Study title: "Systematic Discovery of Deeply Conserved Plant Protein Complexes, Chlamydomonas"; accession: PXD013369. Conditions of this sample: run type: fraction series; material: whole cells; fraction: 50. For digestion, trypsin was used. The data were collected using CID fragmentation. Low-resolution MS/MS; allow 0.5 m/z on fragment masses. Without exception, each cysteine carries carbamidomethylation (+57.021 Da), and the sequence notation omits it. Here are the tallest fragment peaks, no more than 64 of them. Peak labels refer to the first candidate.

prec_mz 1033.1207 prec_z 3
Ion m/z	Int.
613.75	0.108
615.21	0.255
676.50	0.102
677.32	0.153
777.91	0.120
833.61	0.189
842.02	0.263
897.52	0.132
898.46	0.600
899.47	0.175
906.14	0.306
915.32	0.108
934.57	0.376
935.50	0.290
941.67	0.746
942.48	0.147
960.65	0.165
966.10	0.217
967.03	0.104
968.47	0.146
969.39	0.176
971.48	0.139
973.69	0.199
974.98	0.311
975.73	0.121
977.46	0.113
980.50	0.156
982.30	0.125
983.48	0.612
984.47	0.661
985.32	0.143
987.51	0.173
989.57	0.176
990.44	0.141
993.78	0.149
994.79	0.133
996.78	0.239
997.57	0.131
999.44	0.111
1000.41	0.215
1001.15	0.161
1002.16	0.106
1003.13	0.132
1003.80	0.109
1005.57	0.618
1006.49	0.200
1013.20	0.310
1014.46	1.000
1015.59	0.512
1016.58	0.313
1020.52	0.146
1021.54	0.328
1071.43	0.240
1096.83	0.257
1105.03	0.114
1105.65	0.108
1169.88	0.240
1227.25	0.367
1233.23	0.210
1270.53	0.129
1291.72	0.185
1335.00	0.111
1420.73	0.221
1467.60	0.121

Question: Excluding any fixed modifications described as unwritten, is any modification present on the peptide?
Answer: The answer is no.

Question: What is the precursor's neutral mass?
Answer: 3096.340 Da, from (m/z − 1.00728) × 3.

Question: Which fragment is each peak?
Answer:
m/z 615.21: y7+
m/z 898.46: y10+
m/z 777.91: y16++
m/z 842.02: y17++
m/z 906.14: y18++
m/z 941.67: y19++
m/z 1005.57: y20++
m/z 1105.03: y22++
m/z 1169.88: y23++
m/z 1227.25: y24++
m/z 1291.72: y25++
m/z 1420.73: y27++
m/z 1001.15: b17++
m/z 999.44: b8-H2O+
m/z 1071.43: b9-NH3+
m/z 1270.53: b23++ or b11-NH3+
m/z 899.47: y10+ isotope

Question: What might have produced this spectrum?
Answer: QEEEEDEQAQAQQQAEEAKPADGGAPADK, probability 0.99

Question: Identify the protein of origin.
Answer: SAP domain-containing protein (CHLRE_03g204950v5, A0A2K3DZ41), residues 221 to 249.

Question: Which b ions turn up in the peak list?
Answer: b17.